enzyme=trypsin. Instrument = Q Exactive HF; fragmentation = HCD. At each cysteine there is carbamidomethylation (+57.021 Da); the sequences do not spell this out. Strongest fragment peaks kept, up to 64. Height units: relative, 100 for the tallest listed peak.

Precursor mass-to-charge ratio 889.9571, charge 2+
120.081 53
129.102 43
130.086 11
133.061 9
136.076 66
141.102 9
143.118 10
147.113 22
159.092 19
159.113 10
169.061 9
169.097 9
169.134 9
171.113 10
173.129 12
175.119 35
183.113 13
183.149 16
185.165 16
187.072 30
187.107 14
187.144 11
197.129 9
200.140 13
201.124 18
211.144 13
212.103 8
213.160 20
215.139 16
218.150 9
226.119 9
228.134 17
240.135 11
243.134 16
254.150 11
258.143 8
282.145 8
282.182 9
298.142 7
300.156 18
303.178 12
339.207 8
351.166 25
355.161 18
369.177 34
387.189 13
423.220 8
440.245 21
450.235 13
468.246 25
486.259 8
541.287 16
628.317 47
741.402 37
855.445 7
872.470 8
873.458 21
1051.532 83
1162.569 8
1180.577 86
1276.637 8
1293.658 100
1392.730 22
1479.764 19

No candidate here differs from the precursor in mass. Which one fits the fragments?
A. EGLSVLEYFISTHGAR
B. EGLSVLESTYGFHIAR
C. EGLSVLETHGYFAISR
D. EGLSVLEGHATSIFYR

Choose A, EGLSVLEYFISTHGAR.

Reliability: secure, 99%
Annotated peaks: 1293.658 is y11, 1180.577 is y10, 1051.532 is y9, 136.076 is Y immonium, 120.081 is F immonium, 628.317 is y6, 741.402 is y7, 175.119 is y1, 369.177 is b4-H2O, 187.072 is b2, 468.246 is b5-H2O, 1392.730 is y12, 213.160 is int. VL, 1479.764 is y13, 201.124 is int. LS, 300.156 is b3, 215.139 is int. LE-CO, 541.287 is y5, 243.134 is int. LE, 185.165 is int. VL-CO, 187.107 is int. SV, 387.189 is b4, 183.113 is int. LS-H2O, 303.178 is y3, 173.129 is int. LS-CO, 240.135 is int. GLS-H2O, 143.118 is int. GL-CO, 159.113 is int. SV-CO, 171.113 is int. GL, 169.097 is int. SV-H2O, 169.061 is b2-H2O, 1162.569 is y10-H2O, 282.145 is b3-H2O, 486.259 is b5, 258.143 is int. GLS, 1276.637 is y11-NH3